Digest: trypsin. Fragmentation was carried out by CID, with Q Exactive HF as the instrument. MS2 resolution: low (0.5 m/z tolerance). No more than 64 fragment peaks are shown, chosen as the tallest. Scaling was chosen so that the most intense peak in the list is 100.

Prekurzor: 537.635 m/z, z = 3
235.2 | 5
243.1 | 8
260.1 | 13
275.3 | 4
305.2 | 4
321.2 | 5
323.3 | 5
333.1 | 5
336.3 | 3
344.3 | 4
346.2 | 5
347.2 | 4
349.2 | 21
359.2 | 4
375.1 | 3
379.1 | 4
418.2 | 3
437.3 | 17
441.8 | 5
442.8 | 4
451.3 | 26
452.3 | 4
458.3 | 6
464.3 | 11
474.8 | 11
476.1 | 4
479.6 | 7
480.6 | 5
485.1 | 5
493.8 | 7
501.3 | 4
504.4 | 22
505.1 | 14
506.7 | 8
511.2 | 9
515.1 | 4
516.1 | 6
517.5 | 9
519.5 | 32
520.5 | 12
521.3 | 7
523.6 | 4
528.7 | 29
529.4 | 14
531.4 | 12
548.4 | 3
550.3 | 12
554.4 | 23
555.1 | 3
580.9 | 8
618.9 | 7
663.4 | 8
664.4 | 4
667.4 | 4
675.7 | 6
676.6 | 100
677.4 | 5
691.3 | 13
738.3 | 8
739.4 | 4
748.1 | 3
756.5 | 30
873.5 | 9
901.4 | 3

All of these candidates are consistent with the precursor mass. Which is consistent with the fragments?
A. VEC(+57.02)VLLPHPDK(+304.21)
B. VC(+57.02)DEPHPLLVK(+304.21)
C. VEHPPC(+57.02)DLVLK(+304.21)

Result: B, VC(+57.02)DEPHPLLVK(+304.21). In terms of matched b and y ions, the counts are 6 for A, 18 for B and 6 for C.

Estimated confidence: 0.99
Assignments: y1 +K(+304.21) = 451.3; y2 +V = 550.3; y3 +L = 663.4; y5 +PL = 873.5; y5²⁺ = 437.3; y7²⁺ +PH = 554.4; y8²⁺ +E = 618.9; y9²⁺ +D = 676.6; y10²⁺ +C(+57.02) = 756.5; b2 +VC(+57.02) = 260.1; b3 +D = 375.1; b6 +EPH = 738.3; b7²⁺ +P = 418.2; b8²⁺ +L = 474.8; b9²⁺ +L = 531.4; b10²⁺ +V = 580.9; y1 13C = 452.3; y3 13C = 664.4; b6 13C = 739.4